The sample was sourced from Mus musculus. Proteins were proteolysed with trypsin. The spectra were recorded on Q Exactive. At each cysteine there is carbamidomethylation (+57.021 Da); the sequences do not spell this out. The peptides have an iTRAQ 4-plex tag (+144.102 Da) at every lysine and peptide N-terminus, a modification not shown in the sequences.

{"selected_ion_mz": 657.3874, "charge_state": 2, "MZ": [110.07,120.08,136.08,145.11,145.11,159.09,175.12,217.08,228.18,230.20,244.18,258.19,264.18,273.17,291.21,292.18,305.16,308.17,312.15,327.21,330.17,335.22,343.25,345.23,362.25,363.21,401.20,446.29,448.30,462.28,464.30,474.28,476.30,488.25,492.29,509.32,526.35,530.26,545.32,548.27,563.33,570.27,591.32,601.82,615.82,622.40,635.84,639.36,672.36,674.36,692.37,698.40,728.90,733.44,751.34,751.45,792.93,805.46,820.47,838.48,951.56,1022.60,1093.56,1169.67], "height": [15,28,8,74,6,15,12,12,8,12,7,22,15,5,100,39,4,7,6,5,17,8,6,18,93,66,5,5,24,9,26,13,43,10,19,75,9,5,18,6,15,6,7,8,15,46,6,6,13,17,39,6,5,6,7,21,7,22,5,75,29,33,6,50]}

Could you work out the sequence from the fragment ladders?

The precursor m/z of 657.3874 at charge 2+ translates to a neutral mass of 1312.760 Da.

y fragments, read from the C-terminus, starting with one water and one proton (19.018):
y1 291.21: +272.19 = K(+144.10)
y2 362.25: +71.04 = A
y3 509.32: +147.07 = F
y4 622.40: +113.08 = L/I
y5 751.45: +129.05 = E
y6 838.48: +87.03 = S
y7 951.56: +113.08 = L/I
y8 1022.60: +71.04 = A
Delta mass, final y ion to intact peptide (MH+): 291.17 = F with the terminal +144.10

b-ion ladder, read starting at the N-terminus, from a single proton (1.007):
b1 292.18: +291.17 = F with the terminal +144.10
b2 363.21: +71.03 = A
b3 476.30: +113.09 = L/I
b4 563.33: +87.03 = S
b5 692.37: +129.04 = E
b6 805.46: +113.09 = L/I
What remains between the final b ion and the whole peptide (MH+, less water)? 490.30 = residues left unassigned

Record: peptide FAISELFAK, matched; mass 1312.763 Da, calculated. These steps cannot tell L from I.

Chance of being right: 0.99
Peak identities: 120.08 [imm F], 145.11 [tag ion], 217.08 [int(SE)], 264.18 [a1], 291.21 [y1], 292.18 [b1], 312.15 [int(ISE-H2O)], 330.17 [int(ISE)], 335.22 [a2], 345.23 [y2-NH3], 362.25 [y2], 363.21 [b2], 448.30 [a3], 476.30 [b3], 492.29 [y3-NH3], 509.32 [y3], 545.32 [b4-H2O], 563.33 [b4], 622.40 [y4], 674.36 [b5-H2O], 692.37 [b5], 733.44 [y5-H2O], 751.45 [y5], 805.46 [b6], 820.47 [y6-H2O], 838.48 [y6], 951.56 [y7], 1022.60 [y8]